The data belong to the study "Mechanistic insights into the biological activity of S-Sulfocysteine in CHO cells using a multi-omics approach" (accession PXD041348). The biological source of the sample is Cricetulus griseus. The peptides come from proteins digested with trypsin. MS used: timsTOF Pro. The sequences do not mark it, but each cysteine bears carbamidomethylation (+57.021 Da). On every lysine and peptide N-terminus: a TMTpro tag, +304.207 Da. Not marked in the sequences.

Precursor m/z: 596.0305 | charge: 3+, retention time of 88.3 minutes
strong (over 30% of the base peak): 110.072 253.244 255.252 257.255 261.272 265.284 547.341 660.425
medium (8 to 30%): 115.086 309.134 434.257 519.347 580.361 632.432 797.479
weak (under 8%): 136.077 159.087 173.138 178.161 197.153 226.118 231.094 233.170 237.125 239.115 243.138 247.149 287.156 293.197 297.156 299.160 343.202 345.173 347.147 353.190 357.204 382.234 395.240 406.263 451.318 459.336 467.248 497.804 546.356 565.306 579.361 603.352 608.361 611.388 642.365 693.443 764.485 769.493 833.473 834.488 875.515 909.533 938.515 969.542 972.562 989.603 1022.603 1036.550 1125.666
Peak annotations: 451.318 (y1 +K) | 580.361 (y2 +E) | 693.443 (y3 +I) | 764.485 (y4 +A) | 989.603 (y6 +PQ) | 434.257 (b1 +E) | 547.341 (b2 +L) | 660.425 (b3 +I) | 797.479 (b4 +H) | 1022.603 (b6 +PQ) | 875.515 (y5-NH3) | 972.562 (y6-NH3) | 406.263 (a1) | 519.347 (a2) | 632.432 (a3) | 769.493 (a4) | 297.156 (internal-PQA) | 110.072 (immonium H)
Best match: ELIHPQAIEK
Match probability: 99%
Elemental formula: C69[13C]14H138N16[15N]4O22 | Theoretical neutral mass: 1785.0646 Da | Precursor error: +2.9 ppm | Matched intensity: 30% | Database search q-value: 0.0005 | From protein: Arginyl-tRNA--protein transferase 1 (Ate1, A0A8C2MA08) | Measured neutral mass: 1785.070 Da